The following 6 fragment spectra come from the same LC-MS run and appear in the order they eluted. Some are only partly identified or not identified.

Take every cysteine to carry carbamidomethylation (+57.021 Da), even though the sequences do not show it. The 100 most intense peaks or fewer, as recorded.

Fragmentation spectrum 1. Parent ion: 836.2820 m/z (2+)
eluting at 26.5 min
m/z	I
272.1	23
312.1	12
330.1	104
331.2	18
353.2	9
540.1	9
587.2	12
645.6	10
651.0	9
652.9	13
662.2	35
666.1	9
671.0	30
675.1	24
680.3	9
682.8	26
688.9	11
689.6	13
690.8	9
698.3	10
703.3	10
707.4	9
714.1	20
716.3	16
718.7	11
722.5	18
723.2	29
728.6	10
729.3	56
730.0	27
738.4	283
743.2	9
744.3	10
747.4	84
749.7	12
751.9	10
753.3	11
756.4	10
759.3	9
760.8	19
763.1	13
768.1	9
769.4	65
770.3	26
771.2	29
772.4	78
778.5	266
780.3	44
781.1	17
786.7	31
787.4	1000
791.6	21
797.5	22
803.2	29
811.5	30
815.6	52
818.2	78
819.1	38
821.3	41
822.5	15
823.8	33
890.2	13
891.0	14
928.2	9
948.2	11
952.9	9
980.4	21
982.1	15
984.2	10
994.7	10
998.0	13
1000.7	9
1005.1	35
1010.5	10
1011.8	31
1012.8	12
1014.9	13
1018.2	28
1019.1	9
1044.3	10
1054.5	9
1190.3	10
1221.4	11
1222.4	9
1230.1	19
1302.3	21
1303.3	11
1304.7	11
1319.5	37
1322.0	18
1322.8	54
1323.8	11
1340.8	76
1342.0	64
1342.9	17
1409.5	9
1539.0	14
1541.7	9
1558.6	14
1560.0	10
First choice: AGGS(ph)PAS(ph)YHGSTS(ph)PR
How sure: low, 40%
Competing matches: AGGS(ph)PAS(ph)YHGS(ph)TSPR - very low, 10%; AGGS(ph)PASYHGS(ph)TS(ph)PR - very low, 5%; AGGS(ph)PASY(ph)HGSTS(ph)PR - very low, 5%
The peaks do not settle the modification site.
Fragment ions (top candidate):
y2	272.1
b8-H3PO4	753.3
y13^2+	772.4
precursor-H3PO4^2+	787.4
y7-H2O	803.2
y7	821.3
b13-H3PO4	1302.3
b13-H3PO4 13C	1303.3
y11	1319.5

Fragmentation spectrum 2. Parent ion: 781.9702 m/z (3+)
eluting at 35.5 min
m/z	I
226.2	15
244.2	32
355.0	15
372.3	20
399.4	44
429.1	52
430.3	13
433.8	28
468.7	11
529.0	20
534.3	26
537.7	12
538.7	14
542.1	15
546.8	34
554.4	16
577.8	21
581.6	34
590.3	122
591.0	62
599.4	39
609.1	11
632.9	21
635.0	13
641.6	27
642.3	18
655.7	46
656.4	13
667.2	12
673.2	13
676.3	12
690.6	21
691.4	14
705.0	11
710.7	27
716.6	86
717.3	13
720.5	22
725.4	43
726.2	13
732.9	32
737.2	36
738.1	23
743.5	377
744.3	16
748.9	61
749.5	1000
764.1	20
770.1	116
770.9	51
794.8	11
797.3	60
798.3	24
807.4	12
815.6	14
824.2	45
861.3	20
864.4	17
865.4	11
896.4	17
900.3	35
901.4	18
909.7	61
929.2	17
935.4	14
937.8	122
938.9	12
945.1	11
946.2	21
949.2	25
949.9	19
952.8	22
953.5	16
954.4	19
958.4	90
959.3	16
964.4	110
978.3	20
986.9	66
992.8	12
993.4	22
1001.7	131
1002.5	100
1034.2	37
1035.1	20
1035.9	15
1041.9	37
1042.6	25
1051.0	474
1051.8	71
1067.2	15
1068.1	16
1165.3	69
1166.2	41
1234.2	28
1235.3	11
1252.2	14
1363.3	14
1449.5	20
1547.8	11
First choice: RLS(ph)GDS(ph)EEMSQS(ph)PTGLGQPK
How sure: high, 85%
Competing matches: nothing close
Bonds covered: 10 of 19
Fragment ions:
y2	244.2
y8^2+	399.4
y4	429.1
y9-H3PO4^2+	433.8
b9-H3PO4^2+	534.3
y10^2+	546.8
b10-H3PO4^2+	577.8
y11^2+	590.3
y6	599.4
b11-H3PO4^2+	641.6
y12^2+	655.7
b11^2+	690.6
y13^2+	720.5
b12-H3PO4^2+	725.4
precursor-H3PO4^3+	749.5
y8	797.3
y8 13C	798.3
b14-H3PO4^2+	824.2
b16-H3PO4^2+	909.7
b17-H3PO4^2+	937.8
b16^2+	958.4
y9	964.4
b17^2+	986.9
b18-H3PO4^2+	1001.7
b8	1034.2
b8 13C	1035.1
b18-H2O^2+	1041.9
b18^2+	1051.0
b9	1165.3
b9 13C	1166.2
b12-H3PO4	1449.5

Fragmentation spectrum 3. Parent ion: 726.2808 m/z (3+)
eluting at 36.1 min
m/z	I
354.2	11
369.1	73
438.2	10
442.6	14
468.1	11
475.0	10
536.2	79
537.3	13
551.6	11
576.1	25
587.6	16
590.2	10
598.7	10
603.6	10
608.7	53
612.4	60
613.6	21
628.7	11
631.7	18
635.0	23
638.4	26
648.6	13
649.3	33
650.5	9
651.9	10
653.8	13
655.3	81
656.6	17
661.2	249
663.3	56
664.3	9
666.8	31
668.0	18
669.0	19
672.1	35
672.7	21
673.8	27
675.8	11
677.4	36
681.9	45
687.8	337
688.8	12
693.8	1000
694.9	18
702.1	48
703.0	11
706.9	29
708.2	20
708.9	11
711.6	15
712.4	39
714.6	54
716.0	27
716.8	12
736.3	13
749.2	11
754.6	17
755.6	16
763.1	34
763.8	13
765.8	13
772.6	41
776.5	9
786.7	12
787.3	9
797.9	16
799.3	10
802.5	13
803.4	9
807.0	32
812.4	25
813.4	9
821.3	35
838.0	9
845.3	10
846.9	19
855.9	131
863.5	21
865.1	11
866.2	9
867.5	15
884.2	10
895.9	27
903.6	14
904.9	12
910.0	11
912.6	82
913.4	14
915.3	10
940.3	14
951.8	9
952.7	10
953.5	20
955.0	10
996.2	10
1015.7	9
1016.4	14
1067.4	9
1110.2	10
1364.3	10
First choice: RLSQS(ph)S(ph)YQDSESLS(ph)PPR
How sure: low, 45%
Competing matches: RLSQS(ph)SY(ph)QDSESLS(ph)PPR - very low, 15%; RLS(ph)QSS(ph)YQDSESLS(ph)PPR - very low, 15%; RLSQSS(ph)Y(ph)QDSESLS(ph)PPR - very low, 10%
The peaks do not settle the modification site.
Fragment ions (top candidate):
y3	369.1
y4	536.2
y4 13C	537.3
y6-H3PO4	638.4
y5	649.3
y5 13C	650.5
b11-H3PO4^2+	672.1
precursor-H3PO4^3+	693.8
b12-H3PO4^2+	716.0
y12^2+	763.1
b13-H3PO4^2+	772.6
b13-H2O^2+	812.4
b13^2+	821.3
b14-H3PO4^2+	855.9
b14-H2O^2+	895.9

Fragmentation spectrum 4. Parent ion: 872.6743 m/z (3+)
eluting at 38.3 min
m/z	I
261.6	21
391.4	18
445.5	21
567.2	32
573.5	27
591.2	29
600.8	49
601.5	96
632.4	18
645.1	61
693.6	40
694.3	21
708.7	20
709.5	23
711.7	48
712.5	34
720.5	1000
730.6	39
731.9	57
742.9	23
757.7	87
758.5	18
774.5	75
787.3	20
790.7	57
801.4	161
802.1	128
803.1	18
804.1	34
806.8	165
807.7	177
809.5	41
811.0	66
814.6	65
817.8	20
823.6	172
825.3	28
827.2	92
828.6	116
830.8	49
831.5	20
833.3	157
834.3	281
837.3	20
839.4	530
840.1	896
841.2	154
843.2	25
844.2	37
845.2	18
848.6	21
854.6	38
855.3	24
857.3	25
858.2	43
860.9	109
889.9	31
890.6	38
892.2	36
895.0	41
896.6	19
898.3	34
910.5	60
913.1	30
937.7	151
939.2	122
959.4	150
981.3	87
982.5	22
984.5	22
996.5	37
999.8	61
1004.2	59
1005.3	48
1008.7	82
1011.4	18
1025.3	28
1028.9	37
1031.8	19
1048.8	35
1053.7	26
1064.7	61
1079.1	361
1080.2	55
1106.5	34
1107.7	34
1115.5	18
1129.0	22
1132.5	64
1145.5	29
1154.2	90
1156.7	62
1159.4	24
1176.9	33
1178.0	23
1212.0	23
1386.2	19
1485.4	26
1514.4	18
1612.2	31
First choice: S(ph)HPCT(ph)PVGT(ph)PPLQNCEPIESR
How sure: high, 90%
Competing matches: nothing close
Bonds covered: 7 of 20
Fragment ions:
y5	601.5
b5-H3PO4	645.1
b12-H3PO4^2+	693.6
y12^2+	720.5
b13-H3PO4^2+	757.7
y13-H2O^2+ or y13-NH3^2+	802.1
b13^2+	806.8
y14^2+	839.4
b15-H3PO4^2+	895.0
b8-H3PO4	898.3
y16^2+	937.7
b7	939.2
b16-H3PO4^2+	959.4
b16^2+	1008.7
b18-H3PO4^2+	1064.7
b9-H3PO4	1079.1
b9-H3PO4 13C	1080.2
b19-H3PO4^2+	1129.0
y9	1132.5
y19^2+	1156.7
b13-H3PO4	1514.4

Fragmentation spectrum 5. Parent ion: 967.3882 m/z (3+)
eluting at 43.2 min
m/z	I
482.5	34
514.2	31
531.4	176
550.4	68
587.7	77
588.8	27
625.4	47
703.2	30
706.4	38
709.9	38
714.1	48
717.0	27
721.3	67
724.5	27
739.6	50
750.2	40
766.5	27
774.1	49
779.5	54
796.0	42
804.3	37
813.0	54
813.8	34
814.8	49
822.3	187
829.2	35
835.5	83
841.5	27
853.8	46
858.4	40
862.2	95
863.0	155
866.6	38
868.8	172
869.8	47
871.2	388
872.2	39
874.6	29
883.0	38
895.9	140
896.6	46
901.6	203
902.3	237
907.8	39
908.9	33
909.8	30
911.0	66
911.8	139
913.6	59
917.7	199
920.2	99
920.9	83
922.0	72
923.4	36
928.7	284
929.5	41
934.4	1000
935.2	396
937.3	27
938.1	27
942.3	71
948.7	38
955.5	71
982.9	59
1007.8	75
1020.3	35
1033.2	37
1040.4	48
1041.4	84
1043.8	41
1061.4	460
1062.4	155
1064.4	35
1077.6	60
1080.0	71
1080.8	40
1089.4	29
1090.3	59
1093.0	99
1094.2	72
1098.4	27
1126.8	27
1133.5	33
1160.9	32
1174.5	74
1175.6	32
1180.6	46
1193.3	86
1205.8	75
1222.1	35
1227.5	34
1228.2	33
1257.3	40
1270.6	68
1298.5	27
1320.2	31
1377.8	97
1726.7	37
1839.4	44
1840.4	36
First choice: GGNNRGSPGALS(ph)S(ph)DS(ph)ELPENPYSQVK
How sure: low, 50%
Competing matches: GGNNRGS(ph)PGALS(ph)S(ph)DSELPENPYSQVK - very low, 10%; GGNNRGS(ph)PGALS(ph)SDS(ph)ELPENPYSQVK - very low, 5%; GGNNRGS(ph)PGALSS(ph)DS(ph)ELPENPYSQVK - very low, 5%
The peaks do not settle the modification site.
Fragment ions (top candidate):
y9^2+	531.4
b7-H2O	625.4
y7	835.5
b17-H3PO4^2+	871.2
b18-H3PO4^2+ or b17^2+	920.2
precursor-H3PO4^3+	934.4
b20-H3PO4^2+	1041.4
y9	1061.4
y9 13C	1062.4
b25^2+	1377.8
b16	1726.7

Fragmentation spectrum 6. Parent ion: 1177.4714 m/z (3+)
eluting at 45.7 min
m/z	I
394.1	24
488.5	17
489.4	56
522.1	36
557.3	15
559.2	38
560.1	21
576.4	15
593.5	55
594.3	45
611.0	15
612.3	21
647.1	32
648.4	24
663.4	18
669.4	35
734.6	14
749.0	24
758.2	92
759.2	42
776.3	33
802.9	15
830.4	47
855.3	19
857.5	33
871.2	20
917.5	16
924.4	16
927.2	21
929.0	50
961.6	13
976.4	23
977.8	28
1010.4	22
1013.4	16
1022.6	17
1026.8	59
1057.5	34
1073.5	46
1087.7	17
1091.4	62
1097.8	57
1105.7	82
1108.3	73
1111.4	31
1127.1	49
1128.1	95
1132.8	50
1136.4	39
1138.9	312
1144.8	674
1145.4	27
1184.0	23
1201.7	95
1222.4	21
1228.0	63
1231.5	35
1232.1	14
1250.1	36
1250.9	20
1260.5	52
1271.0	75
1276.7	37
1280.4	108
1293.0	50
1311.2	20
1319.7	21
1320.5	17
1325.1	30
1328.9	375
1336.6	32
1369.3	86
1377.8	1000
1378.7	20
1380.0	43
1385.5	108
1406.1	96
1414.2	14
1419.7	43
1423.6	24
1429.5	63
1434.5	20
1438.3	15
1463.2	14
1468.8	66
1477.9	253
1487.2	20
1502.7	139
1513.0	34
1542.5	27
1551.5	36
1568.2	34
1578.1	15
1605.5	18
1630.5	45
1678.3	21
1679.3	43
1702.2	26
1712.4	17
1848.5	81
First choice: AAQSAFSIPSAGGGGGPYGS(ph)QDS(ph)VHSS(ph)PEDSVGAR
How sure: very low, 25%
Competing matches: AAQSAFSIPSAGGGGGPYGS(ph)QDSVHS(ph)S(ph)PEDSVGAR - very low, 25%; AAQSAFSIPSAGGGGGPYGS(ph)QDS(ph)VHS(ph)SPEDSVGAR - very low, 20%; AAQSAFSIPSAGGGGGPYGSQDS(ph)VHS(ph)S(ph)PEDSVGAR - very low, 15%
The peaks do not settle the modification site.
Fragment ions (top candidate):
y5	489.4
b6-NH3	559.2
y20^3+	758.2
b8	776.3
y8	830.4
y17-H3PO4^2+	929.0
y17^2+	977.8
y18-H3PO4^2+	1010.4
b23^2+	1105.7
y20^2+	1136.4
precursor-H3PO4^3+	1144.8
b13	1145.4
y24-H3PO4^2+	1201.7
y26-H3PO4^2+	1280.4
y27-H2O^2+ or y27-NH3^2+	1369.3
y27^2+	1377.8
y28-H3PO4^2+	1385.5
y29^2+	1477.9
y30-H3PO4^2+	1502.7
y32^2+	1630.5

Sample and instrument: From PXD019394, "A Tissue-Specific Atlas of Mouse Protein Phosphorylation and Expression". Source organism: Mus musculus. Part of a tissue atlas of mouse protein expression and phosphorylation across nine tissues. These runs hold brain protein expression profiled by GeLC-MS, with 12 gel slices, and testis phosphoproteome profiled by SCX fractionation and IMAC enrichment, with 12 fractions each injected twice. The sample: run type: fraction series; material: testis; extract: phosphopeptides, SCX-IMAC enrichment; fraction: 2. Cleaved with trypsin. Which instrument and fragmentation? LTQ Orbitrap and CID. Fragment tolerance: 0.5 m/z.